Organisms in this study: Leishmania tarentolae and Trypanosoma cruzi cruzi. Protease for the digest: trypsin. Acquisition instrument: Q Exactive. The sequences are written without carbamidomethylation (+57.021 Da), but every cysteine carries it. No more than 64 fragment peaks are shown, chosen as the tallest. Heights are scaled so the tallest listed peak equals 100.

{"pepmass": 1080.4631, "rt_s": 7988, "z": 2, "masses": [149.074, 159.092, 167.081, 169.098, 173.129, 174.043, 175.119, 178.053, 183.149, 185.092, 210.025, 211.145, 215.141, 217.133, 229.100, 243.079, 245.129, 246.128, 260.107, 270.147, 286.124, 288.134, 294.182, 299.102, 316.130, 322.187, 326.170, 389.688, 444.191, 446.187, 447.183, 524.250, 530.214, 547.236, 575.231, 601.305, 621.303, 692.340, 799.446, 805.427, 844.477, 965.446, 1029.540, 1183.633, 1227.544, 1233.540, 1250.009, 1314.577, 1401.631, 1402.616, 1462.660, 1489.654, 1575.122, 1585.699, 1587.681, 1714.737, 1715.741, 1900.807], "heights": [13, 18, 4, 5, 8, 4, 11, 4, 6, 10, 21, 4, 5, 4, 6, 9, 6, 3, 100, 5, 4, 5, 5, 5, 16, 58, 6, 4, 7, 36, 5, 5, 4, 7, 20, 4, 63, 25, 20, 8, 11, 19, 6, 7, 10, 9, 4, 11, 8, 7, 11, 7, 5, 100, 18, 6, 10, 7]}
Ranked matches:
1) MQWEPSSSFDCLAPSDFR | 99%
PTMs: only the fixed ones
Molecular formula: C94H134N24O31S2
Calculated mass: 2158.9088 Da
Precursor mass error: +1.3 ppm
Intensity explained: 71%
Protein match: Uncharacterized protein (LtaPh_1912651, A0A640KEC3)
Protein's organism: Leishmania tarentolae
Fragment matches: y(1) +R (175.12), y(2) +F (322.19), y(4) +SD (524.25), y(5) +P (621.30), y(6) +A (692.34), y(7) +L (805.43), y(8) +C (965.45), y(10) +FD (1227.54), y(11) +S (1314.58), y(12) +S (1401.63), y(14) +PS (1585.70), y(15) +E (1714.74), y(16) +W (1900.81), b(2) +MQ (260.11), b(3) +W (446.19), b(4) +E (575.23), b(2)-NH3 (243.08), a(4) (547.24), PS-H2O internal (167.08), AP internal (169.10), PS internal (185.09), WE-CO internal (288.13), WE internal (316.13), QWE internal (444.19), immonium W (159.09), y(15) isotope (1715.74)